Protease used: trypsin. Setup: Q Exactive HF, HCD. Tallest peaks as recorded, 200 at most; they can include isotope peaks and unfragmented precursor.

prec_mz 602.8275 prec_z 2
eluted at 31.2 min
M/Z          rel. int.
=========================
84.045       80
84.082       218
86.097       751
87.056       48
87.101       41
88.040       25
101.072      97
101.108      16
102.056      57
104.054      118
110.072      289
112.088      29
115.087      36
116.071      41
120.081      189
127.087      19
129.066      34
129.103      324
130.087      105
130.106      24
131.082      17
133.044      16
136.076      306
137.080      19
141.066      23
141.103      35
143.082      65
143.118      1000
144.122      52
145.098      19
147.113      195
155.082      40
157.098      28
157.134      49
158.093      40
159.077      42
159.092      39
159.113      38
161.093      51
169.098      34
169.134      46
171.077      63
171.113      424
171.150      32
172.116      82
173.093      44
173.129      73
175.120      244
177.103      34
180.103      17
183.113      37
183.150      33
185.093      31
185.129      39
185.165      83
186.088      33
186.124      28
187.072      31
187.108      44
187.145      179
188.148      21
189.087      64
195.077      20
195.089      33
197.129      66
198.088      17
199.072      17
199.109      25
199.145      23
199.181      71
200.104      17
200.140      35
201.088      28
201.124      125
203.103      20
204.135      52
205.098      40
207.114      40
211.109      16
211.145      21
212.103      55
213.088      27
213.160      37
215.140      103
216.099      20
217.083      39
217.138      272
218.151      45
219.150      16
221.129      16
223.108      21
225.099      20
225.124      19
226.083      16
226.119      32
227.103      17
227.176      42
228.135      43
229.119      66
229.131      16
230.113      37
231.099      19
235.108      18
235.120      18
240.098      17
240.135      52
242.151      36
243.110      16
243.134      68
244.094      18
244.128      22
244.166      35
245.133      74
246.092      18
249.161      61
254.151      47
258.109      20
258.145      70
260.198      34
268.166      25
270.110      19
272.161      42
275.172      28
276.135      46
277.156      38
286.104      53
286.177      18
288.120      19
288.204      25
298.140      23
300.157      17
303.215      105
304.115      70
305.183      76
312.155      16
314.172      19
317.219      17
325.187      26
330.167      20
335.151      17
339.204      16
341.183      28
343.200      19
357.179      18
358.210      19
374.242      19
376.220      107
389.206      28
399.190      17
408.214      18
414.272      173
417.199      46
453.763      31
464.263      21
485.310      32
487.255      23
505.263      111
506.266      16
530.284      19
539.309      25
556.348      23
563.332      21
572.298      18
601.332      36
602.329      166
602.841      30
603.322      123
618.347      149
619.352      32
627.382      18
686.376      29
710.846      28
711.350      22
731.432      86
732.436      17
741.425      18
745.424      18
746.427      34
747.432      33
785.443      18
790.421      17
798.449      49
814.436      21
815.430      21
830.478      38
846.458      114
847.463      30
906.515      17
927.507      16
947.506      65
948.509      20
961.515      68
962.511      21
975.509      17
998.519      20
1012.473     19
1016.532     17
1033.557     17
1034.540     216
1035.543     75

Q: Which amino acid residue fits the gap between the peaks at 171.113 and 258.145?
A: It works out to 87.032, which fits serine (S) (residue mass 87.032).

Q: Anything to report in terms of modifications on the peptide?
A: The answer is no.

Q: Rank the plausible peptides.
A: AVSTDIIEASAK
Match confidence: 99%
Alternative assignments: -

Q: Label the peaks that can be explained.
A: imm E-H2O (84.045), imm K-NH3 (84.082), imm L/I (86.097), imm L/I iso1 (87.101), imm D (88.040), imm K (101.108), imm E (102.056), y1-H2O (129.103), y1-NH3 (130.087), y1-H2O iso1 (130.106), a2 (143.118), a2 iso1 (144.122), y1 (147.113), b2 (171.113), b2 iso1 (172.116), y2-H2O (200.140), y2-NH3 (201.124), internal ASA-H2O (212.103), y2 (218.151), internal ASA (230.113), b3-H2O (240.135), b3 (258.145), internal EAS-H2O (270.110), internal STD-H2O (286.104), internal EAS (288.120), internal STD (304.115), y3 (305.183), internal TDI-H2O (312.155), internal IEA (314.172), internal TDI (330.167), b4-H2O (341.183), y4-H2O (358.210), y4 (376.220), internal STDI (417.199), y5-H2O (487.255), y5 (505.263), y5 iso1 (506.266), y6 (618.347), y6 iso1 (619.352), y7 (731.432), y7 iso1 (732.436), y8 (846.458), y8 iso1 (847.463), y9 (947.506), y9 iso1 (948.509), y10-H2O (1016.532), y10 (1034.540), y10 iso1 (1035.543)

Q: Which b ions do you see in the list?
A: b2 and b3.

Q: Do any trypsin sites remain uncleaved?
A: No missed sites.

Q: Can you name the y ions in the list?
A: y1, y2, y3, y4, y5, y6, y7, y8, y9 and y10.

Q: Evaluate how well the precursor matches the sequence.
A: Calculated m/z: 602.8246; error: +4.8 ppm.